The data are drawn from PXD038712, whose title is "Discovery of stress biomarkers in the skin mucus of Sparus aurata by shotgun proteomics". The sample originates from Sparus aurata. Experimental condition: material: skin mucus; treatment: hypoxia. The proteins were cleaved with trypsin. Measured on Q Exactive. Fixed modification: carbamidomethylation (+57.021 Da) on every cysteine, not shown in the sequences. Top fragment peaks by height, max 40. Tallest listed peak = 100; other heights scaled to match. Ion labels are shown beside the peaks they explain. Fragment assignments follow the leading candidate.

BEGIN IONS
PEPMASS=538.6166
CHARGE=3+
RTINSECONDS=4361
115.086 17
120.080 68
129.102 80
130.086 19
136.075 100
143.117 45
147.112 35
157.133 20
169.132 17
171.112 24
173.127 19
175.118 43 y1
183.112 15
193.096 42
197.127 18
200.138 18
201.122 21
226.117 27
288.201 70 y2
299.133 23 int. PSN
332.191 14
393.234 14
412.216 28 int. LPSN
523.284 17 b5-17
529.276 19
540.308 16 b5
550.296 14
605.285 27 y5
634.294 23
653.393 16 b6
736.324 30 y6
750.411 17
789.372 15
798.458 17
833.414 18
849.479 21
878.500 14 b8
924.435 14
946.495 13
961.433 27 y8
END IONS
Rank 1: KLPSNIPQMSDDIR (0.90)
Mods: none; Chemical formula: C68H116N20O23S; Calculated mass: 1612.8243 Da; Mass error: +2.3 ppm; Explained intensity: 28%; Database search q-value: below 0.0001; Protein match: Spliceosome associated factor 1, recruiter of U4/U6.U5 tri-snRNP (sart1, A0A671YAQ5); Position in protein: 447-460; Measured neutral mass: 1612.828 Da; Residues whose order the peaks leave open: K1-N5, P7-Q8, S10-D12